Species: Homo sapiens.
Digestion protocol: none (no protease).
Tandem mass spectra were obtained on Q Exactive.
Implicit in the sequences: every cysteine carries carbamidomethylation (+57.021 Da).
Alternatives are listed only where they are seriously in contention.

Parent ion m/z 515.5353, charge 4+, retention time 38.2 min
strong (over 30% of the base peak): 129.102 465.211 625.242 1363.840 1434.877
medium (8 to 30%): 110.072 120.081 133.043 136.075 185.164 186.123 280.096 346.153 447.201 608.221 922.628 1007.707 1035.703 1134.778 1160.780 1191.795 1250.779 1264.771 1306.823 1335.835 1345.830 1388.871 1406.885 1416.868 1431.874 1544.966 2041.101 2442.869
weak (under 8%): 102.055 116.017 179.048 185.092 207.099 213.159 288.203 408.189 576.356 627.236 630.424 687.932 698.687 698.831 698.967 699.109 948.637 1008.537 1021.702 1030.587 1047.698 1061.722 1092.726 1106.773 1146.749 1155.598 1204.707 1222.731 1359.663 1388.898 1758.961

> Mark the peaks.
133.043  imm C(cam)
179.048  y(1)
185.092  b(2)
185.164  internal LV-CO
186.123  internal GK
213.159  internal LV
280.096  y(2)
346.153  internal CGK
408.189  y(3)
447.201  y(4)-H2O
465.211  y(4)
608.221  y(5)-NH3
625.242  y(5)
1007.707  a(9)
1035.703  b(9)
1106.773  a(10)
1134.778  b(10)
1191.795  b(11)
1306.823  b(12)
1345.830  b(13)-H2O
1363.840  b(13)
1406.885  a(14)
1416.868  b(14)-H2O
1434.877  b(14)

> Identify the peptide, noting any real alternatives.
(+42.01)-AAIRKKLVIVGDGACGKTC
Confidence: 99%

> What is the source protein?
Transforming protein RhoA (RHOA, P61586), residues 2 to 20; it is shared, with other genes numbering 1.

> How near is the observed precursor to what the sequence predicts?
The calculated m/z comes out at 515.5342, for an error of +2.1 ppm.

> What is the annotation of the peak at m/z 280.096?
m/z 280.096 corresponds to y(2), i.e. the last 2 residues (TC), charge 1+.

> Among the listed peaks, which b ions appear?
b2, b9, b10, b11, b12, b13 and b14.